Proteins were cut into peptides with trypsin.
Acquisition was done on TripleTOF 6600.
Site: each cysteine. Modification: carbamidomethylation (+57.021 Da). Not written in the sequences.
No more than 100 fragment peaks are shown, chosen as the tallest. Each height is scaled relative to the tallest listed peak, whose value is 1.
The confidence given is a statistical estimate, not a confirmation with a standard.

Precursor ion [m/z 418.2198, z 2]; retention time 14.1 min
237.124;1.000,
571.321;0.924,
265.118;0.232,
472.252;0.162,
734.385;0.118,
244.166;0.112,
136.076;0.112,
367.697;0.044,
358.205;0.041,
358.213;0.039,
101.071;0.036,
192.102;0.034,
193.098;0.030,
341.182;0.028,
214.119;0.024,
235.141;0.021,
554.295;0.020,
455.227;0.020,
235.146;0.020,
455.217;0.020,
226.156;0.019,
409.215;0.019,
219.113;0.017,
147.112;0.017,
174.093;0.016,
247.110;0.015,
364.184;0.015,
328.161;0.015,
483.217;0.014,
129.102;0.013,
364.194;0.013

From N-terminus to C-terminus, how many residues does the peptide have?
It has 7 residues.

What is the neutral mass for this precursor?
834.425 Da [(m/z − 1.00728) × 2].

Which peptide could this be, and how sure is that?
TYVNNPK (prob. 99%)

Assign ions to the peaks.
129.10: y1-H2O
136.08: imm(Y)
147.11: y1
214.12: int VN
226.16: y2-H2O
237.12: a2
244.17: y2
247.11: b2-H2O
265.12: b2
328.16: int VNN
341.18: y3-NH3
358.21: y3
364.18: b3
367.70: y6++
409.22: prec-H2O++
455.23: y4-NH3
472.25: y4
554.30: y5-NH3
571.32: y5
734.39: y6

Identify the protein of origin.
Peroxidase 4 (GSVIVT00023967001, A7NY33), residues 281 to 287.

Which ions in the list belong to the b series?
b2 and b3.